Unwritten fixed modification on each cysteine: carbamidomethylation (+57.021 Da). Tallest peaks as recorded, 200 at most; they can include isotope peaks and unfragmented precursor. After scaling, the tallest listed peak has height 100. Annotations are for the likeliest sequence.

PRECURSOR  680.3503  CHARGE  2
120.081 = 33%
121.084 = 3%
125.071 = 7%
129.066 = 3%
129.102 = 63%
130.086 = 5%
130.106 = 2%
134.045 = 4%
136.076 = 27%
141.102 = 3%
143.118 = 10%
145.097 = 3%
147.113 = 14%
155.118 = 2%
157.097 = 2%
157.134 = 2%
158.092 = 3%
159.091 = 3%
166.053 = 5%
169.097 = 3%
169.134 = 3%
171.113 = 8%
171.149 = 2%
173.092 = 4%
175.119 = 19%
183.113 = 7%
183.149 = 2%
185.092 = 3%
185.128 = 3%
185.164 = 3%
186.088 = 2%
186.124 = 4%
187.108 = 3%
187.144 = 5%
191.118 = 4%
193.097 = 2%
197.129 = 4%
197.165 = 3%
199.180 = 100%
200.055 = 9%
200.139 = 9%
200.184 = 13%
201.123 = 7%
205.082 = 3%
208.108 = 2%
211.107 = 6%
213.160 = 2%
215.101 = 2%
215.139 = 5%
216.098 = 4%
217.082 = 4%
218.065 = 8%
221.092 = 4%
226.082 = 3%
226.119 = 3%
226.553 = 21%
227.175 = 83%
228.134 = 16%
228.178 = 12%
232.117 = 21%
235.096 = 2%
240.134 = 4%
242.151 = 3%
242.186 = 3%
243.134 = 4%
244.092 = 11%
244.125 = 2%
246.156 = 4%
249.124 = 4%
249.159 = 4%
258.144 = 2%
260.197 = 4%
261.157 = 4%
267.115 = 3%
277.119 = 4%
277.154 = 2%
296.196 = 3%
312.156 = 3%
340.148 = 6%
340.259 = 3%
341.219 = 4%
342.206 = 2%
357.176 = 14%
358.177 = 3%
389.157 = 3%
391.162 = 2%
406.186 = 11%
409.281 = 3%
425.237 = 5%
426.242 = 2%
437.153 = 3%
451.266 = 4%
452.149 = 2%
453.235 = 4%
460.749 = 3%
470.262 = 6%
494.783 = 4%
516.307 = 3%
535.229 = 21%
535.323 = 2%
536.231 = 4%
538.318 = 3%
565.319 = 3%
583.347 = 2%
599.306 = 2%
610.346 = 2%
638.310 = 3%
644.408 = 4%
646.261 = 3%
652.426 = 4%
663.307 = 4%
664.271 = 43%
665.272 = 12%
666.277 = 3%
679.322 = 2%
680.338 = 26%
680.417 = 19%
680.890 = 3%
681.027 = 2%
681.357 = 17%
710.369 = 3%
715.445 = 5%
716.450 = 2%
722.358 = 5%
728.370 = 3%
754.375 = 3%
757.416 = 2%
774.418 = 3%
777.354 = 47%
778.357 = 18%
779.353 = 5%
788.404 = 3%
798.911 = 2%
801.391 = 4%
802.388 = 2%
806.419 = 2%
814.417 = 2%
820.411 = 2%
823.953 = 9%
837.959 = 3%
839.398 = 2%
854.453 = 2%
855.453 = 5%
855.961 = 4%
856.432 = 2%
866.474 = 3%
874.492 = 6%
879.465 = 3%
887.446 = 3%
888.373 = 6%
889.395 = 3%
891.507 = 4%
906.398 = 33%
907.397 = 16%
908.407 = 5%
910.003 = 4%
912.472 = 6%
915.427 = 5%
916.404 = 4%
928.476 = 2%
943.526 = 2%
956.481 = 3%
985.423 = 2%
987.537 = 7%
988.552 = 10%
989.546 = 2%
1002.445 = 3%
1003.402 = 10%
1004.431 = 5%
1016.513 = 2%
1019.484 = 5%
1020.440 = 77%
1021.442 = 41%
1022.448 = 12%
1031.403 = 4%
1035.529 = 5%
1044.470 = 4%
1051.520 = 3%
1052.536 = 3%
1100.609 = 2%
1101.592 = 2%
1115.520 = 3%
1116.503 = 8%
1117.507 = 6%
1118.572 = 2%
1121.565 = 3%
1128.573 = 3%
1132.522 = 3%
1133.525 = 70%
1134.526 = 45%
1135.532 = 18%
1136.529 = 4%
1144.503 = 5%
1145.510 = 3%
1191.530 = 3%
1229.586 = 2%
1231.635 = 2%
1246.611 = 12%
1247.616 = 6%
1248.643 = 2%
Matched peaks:
y1 175.119
y2 246.156
y3 406.186
y4 535.229
y5 664.271
y6 777.354
y7 906.398
y8 1020.440
y9 1133.525
y10 1246.611
b2 227.175
b3 340.259
b5 583.347
y1-NH3 158.092
y3-NH3 389.157
y5-H2O 646.261
y9-H2O 1115.520
y9-NH3 1116.503
y10-NH3 1229.586
a2 199.180
LN-CO internal 200.139
EL-CO internal 215.139
NE-CO internal 216.098
NE-H2O internal 226.082
LN internal 228.134
EL internal 243.134
NE internal 244.092
LLN internal 341.219
LNE internal 357.176
LLNE internal 470.262
a2 isotope 200.184
b2 isotope 228.178
LNE internal isotope 358.177
y4 isotope 536.231
y5 isotope 665.272
y5 2nd isotope 666.277
y6 isotope 778.357
y6 2nd isotope 779.353
y7 isotope 907.397
y7 2nd isotope 908.407
y8 isotope 1021.442
y8 2nd isotope 1022.448
y9-NH3 isotope 1117.507
y9 isotope 1134.526
y9 2nd isotope 1135.532
y9 3rd isotope 1136.529
y10 isotope 1247.616
Match: ILLNELEQ[Deamidated]CAR (confidence 0.99)
Mass error: -0.3 ppm
Bond coverage: 10 of 10
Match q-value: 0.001
Order taken from the database: none

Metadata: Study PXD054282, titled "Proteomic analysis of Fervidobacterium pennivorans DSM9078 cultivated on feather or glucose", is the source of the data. In terms of species, the sample is from Fervidobacterium pennivorans DSM 9078. Sample details: strain: DSM 9078; genome: CP003260. Protease for the digest: trypsin. Mass spectrometer used: Orbitrap Exploris 480.